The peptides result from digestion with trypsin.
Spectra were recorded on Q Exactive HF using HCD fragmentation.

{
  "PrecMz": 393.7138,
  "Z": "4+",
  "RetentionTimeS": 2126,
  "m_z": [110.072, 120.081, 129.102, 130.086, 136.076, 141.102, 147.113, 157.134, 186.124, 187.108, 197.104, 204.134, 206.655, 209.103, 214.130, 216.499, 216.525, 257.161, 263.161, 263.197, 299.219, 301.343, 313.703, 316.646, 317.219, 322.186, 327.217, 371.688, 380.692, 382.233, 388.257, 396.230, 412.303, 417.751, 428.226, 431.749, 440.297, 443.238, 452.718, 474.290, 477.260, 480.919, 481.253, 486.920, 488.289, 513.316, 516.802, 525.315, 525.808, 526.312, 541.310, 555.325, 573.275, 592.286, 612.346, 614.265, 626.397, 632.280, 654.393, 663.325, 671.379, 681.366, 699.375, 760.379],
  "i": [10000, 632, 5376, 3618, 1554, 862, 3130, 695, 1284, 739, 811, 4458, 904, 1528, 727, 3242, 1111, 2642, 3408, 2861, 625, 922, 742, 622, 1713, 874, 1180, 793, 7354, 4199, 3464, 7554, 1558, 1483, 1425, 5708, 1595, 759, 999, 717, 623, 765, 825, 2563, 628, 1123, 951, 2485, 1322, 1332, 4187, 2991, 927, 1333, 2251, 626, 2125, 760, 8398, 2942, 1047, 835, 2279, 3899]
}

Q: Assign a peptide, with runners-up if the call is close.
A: {"IGRIIDGSPADRCAK": 0.99}

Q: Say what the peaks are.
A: y1-H2O 129.10, y1-NH3 130.09, y1 147.11, a3 299.22, b3 327.22, y7-H2O^2+ 371.69, y7^2+ 380.69, a4 412.30, b4 440.30, y9^2+ 452.72, y4 477.26, y14^3+ 486.92, y5 592.29, y6 663.33, y7 760.38
Further peaks fit a co-eluting peptide: AAREILHAIGK/3 at m/z 393.57, with y2 204.13, y3 317.22, y4 388.26, b4 428.23, y5 525.32, b5 541.31, b6 654.39